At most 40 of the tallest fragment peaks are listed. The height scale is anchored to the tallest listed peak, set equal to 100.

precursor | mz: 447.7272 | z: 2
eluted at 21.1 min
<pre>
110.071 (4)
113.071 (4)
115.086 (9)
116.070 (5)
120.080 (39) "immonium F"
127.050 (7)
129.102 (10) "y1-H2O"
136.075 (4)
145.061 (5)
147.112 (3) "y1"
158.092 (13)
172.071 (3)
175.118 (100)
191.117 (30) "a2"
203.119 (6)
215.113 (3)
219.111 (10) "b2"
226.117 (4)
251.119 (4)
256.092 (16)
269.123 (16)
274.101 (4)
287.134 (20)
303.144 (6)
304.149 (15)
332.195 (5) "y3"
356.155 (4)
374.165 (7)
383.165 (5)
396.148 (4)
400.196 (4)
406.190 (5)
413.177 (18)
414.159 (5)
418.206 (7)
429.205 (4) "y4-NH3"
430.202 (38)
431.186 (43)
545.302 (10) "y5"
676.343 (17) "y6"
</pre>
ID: AFMVNGQK
Confidence: 95%
Not ruled out: none in contention
Mods: none
Elemental formula: C39H63N11O11S
Theoretical neutral mass: 893.4429 Da
Cleavages seen: 4 of 7
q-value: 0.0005
Stretches of unproven order: A1-F2, V4-N5, G6-Q7

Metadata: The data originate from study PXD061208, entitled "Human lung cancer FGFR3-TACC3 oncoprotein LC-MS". Species sampled: Homo sapiens. Sample details: strain: A549; material: cell lysate immunoprecipitate; genotype: FGFR3 overexpression; extract: anti-FLAG immunoprecipitation. Protease: trypsin. Instrument: Orbitrap Exploris 480, HCD.